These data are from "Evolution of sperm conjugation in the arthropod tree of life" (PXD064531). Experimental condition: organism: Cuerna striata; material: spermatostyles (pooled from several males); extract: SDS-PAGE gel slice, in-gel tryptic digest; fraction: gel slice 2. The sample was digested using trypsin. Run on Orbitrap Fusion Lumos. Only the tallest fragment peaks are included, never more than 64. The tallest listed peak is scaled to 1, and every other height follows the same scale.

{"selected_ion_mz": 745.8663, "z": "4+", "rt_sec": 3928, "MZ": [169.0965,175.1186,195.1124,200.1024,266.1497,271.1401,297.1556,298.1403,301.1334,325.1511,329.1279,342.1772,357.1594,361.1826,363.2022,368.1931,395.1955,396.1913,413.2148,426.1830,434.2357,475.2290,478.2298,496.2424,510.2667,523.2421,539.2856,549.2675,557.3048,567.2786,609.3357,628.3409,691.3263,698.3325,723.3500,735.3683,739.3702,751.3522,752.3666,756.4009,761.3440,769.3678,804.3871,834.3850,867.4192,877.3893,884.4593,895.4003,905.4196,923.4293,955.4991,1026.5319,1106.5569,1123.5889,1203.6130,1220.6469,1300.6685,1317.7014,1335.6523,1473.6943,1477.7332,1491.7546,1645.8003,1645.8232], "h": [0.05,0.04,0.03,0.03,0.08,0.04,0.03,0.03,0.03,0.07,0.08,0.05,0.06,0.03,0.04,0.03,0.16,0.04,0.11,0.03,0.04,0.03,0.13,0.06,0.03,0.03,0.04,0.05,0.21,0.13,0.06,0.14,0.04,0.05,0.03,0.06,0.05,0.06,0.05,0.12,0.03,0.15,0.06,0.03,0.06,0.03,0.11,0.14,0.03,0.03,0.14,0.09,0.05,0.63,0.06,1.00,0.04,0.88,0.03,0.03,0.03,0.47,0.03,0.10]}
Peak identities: 175.1186 -> y1 +R, 361.1826 -> y3 +GE, 557.3048 -> y5 +PV, 628.3409 -> y6 +A, 756.4009 -> y7 +Q, 884.4593 -> y8 +Q, 955.4991 -> y9 +A, 1026.5319 -> y10 +A, 1123.5889 -> y11 +P, 1220.6469 -> y12 +P, 1317.7014 -> y13 +P, 1477.7332 -> y14 +C(cam), 739.3702 -> y14 2+, 1645.8003 -> y16 +PA, 1106.5569 -> y22 2+, 200.1024 -> b2 +QA, 271.1401 -> b3 +A, 342.1772 -> b4 +A, 413.2148 -> b5 +A, 510.2667 -> b6 +P, 609.3357 -> b7 +V, 769.3678 -> b8 +C(cam), 1335.6523 -> b14, 1203.6130 -> y12-NH3, 1300.6685 -> y13-NH3, 325.1511 -> b4-NH3, 396.1913 -> b5-NH3, 751.3522 -> b8-H2O, 169.0965 -> int AP, 195.1124 -> int PP, 266.1497 -> int PPA, 297.1556 -> int QAP, 298.1403 -> int PAE, 329.1279 -> int PAC(cam), 357.1594 -> int PVC(cam), 363.2022 -> int PPPA, 368.1931 -> int PAAQ, 395.1955 -> int PPAE, 426.1830 -> int C(cam)PPA, 496.2424 -> int PPAET, 567.2786 -> int PPAETA
Peptide call: QAAAAPVC(cam)PPAETAPAC(cam)PPPAAQQAPVGER, probability 0.99
Modifications: carbamidomethylation on C8 and carbamidomethylation on C17
Molecular formula: C127H202N38O41S2
Precursor mass error: +1.0 ppm
Source protein: Uncharacterized protein (g.33576, A0A1B6GL70)
Observed mass: 2979.436 Da